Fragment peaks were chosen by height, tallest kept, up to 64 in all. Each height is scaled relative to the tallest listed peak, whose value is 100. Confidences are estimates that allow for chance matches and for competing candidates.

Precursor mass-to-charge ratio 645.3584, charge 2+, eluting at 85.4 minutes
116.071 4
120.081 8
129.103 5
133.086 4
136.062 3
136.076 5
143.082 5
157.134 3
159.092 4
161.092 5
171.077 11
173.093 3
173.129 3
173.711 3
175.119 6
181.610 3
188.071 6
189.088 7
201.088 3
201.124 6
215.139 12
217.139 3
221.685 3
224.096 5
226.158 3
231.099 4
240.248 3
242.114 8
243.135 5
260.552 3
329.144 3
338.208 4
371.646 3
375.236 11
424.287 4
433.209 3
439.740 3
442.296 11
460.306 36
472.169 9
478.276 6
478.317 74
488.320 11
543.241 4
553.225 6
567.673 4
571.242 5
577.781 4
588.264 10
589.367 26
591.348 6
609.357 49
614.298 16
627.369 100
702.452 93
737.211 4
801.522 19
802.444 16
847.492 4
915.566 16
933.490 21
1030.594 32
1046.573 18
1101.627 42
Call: STADNVLTLSLR
Confidence in the match: 99%
PTMs: none | Formula: C54H96N16O20 | Calculated mass: 1288.6987 Da | Explained intensity: 38% | Cleavages seen: 9 of 11 | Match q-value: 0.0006 | From protein: Protein RRP5 homolog (PDCD11, Q14690) | Protein positions: 1287-1298 | Organism: Homo sapiens | Precursor neutral mass: 1288.702 Da | Order taken from the database: S1-T2, S10-L11
Annotated peaks: 175.119 [y1 +R], 375.236 [y3 +SL], 488.320 [y4 +L], 589.367 [y5 +T], 702.452 [y6 +L], 801.522 [y7 +V], 915.566 [y8 +N], 1030.594 [y9 +D], 1101.627 [y10 +A], 189.088 [b2 +ST], 588.264 [b6], 171.077 [b2-H2O], 242.114 [b3-H2O], 472.169 [b5-NH3], 571.242 [b6-NH3], 161.092 [a2], 329.144 [internal DNV]

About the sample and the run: Taxonomy: Homo sapiens. Sample conditions: material: primary tumor tissue (colon); clinical group: colorectal adenocarcinoma; extract: HLA class I peptides (W6/32 immunoprecipitation). No protease was used to prepare these peptides. The mass spectrometer used for acquisition was Orbitrap Ascend.